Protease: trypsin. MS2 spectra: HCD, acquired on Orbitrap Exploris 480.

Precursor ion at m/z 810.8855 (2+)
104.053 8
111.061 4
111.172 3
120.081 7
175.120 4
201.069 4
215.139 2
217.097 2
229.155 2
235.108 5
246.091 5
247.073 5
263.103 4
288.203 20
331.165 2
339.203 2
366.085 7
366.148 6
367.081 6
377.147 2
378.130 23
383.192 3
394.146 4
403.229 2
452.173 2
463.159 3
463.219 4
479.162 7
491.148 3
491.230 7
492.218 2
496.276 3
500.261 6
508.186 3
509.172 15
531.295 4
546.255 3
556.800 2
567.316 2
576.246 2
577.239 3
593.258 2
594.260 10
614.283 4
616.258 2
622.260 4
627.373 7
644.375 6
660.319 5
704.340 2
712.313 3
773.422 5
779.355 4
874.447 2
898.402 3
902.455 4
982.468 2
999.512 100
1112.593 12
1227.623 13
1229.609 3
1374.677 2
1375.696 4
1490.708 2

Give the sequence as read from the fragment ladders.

The uncharged mass of the precursor at m/z 810.8855 (2+) is 1619.756 Da.

Here is the y series, read from the C-terminus and starting from water plus a proton (19.018):
y1 175.120: +156.102 = R
y2 288.203: +113.083 = L/I
y3 403.229: +115.026 = D
y4 531.295: +128.066 = Q
y5 644.375: +113.080 = L/I
y6 773.422: +129.047 = E
y7 902.455: +129.033 = E
y8 999.512: +97.057 = P
y9 1112.593: +113.081 = L/I
y10 1227.623: +115.030 = D
y11 1374.677: +147.054 = F
From the final y ion to the whole peptide (MH+): 246.09 = a gap, perhaps D + M, or M(+15.99) + V

Series: b; read from: N-terminus; start: a proton (1.007):
b2 247.073: +246.066 = a gap, perhaps D + M
b3 394.146: +147.073 = F
b4 509.172: +115.026 = D
b5 622.260: +113.088 = L/I

These steps get as far as [246.066]FDLPEELQDLR, leaving the gaps open. Mass does not tell L from I, so L stands for either.

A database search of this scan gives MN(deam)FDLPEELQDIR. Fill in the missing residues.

MN(deam) weighs 246.067, for the gap of 246.066.
The peptide's calculated mass is 1619.750 Da.

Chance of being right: 95%
Matched peaks:
mz,ion
175.120,y1
288.203,y2
403.229,y3
531.295,y4
644.375,y5
773.422,y6
902.455,y7
999.512,y8
500.261,y8^2
1112.593,y9
556.800,y9^2
1227.623,y10
1374.677,y11
247.073,b2
394.146,b3
509.172,b4
622.260,b5
982.468,y8-NH3
366.148,a3
594.260,a5
235.108,int N(deam)F-CO
263.103,int N(deam)F
378.130,int N(deam)FD
712.313,int PEELQD
104.053,M immonium
120.081,F immonium